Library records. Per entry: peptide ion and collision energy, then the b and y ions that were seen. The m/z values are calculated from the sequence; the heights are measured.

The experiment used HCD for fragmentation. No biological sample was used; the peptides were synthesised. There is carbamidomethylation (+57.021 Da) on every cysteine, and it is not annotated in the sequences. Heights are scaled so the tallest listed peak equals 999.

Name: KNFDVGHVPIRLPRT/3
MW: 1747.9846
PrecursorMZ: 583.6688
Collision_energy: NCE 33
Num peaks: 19
120.066 118 y1+
243.145 63 b2+
390.214 36 b3+
399.698 44 b7++
426.774 75 y7++
476.309 43 y8++
486.303 20 y4+
505.241 46 b4+
544.838 64 y9++
573.349 331 y10++
604.309 14 b5+
622.883 746 y11++
661.330 16 b6+
680.396 401 y12++
753.931 708 y13++
798.389 19 b7+
810.952 999 y14++
852.541 25 y7+
897.458 16 b8+

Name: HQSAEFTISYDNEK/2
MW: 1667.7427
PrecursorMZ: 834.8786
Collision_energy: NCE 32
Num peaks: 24
147.113 476 y1+
266.125 999 b2+
276.155 218 y2+
353.157 78 b3+
390.198 578 y3+
424.194 143 b4+
505.225 312 y4+
553.237 197 b5+
668.289 261 y5+
700.305 147 b6+
702.320 107 y12++
755.321 584 y6+
801.353 147 b7+
868.405 148 y7+
914.437 140 b8+
969.452 190 y8+
1001.469 91 b9+
1116.521 172 y9+
1245.563 87 y10+
1279.559 119 b11+
1316.600 156 y11+
1403.633 495 y12+
1522.645 99 b13+
1531.691 71 y13+

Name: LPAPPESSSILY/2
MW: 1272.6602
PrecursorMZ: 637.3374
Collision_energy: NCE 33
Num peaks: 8
182.081 999 y1+
211.144 214 b2+
295.165 512 y2+
605.329 70 b6+
779.393 85 b8+
866.425 688 b9+
979.509 972 b10+
1092.594 188 b11+

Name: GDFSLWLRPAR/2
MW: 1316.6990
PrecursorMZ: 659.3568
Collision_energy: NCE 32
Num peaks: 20
173.056 7 b2+
175.119 112 y1+
320.124 31 b3+
343.209 107 y3+
399.740 16 y6++
407.156 49 b4+
456.282 27 y7++
499.310 11 y4+
499.798 22 y8++
520.240 16 b5+
573.333 999 y9++
612.394 20 y5+
630.846 6 y10++
706.320 16 b6+
798.473 24 y6+
819.404 7 b7+
911.557 9 y7+
975.505 45 b8+
998.589 8 y8+
1143.595 42 b10+

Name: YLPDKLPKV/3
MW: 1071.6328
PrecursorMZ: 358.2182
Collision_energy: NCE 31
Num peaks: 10
118.086 158 y1+
246.181 401 y2+
277.155 63 b2+
343.234 999 y3+
350.224 29 y6++
398.750 352 y7++
456.318 115 y4+
584.413 123 y5+
699.440 228 y6+
796.493 61 y7+

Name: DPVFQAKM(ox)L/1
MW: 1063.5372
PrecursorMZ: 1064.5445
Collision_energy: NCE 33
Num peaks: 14
213.087 199 b2+
279.137 334 y2+
312.155 999 b3+
407.232 463 y3+
459.224 527 b4+
478.269 384 y4+
587.282 678 b5+
606.328 150 y5+
658.320 801 b6+
753.396 254 y6+
786.414 165 b7+
852.465 42 y7+
933.450 95 b8+
949.518 252 y8+